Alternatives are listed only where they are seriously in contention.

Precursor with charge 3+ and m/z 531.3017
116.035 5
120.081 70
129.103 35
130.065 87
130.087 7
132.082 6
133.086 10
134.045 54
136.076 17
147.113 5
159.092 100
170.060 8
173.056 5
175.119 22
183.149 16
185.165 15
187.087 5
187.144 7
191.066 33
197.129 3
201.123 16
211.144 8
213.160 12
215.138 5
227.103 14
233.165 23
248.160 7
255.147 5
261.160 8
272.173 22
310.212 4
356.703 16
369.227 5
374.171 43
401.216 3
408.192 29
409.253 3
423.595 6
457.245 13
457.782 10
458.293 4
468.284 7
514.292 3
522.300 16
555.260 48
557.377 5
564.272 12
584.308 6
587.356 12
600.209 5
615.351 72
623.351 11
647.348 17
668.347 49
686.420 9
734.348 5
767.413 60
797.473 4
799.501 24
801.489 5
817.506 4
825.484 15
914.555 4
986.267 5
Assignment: KIPEFPIVLFC[Carbamidomethyl]TK
Conf.: 99%
Monoisotopic mass: 1590.8844 Da | Mass error: -0.7 ppm | Intensity explained: 42% | Bond coverage: 9 of 12 | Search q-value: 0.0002 | Neutral mass: 1590.883 Da | Residues the ladder does not order: K1-E4
Ion assignments:
147.113: y1
248.160: y2
408.192: y3
555.260: y4
668.347: y5
767.413: y6
468.284: b4
615.351: b5
356.703: b6 2+
825.484: b7
129.103: y1-H2O
130.087: y1-NH3
587.356: a5
310.212: internal-PIV
374.171: internal-PEF
584.308: internal-PEFPI
120.081: immonium F

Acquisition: The specimen is from Trypanosoma brucei. Experimental condition: material: cells; time: bloodstream form. For digestion, trypsin was used. The experiment used Q Exactive as its mass spectrometer. Note that fragments of known charge are reported as if singly charged.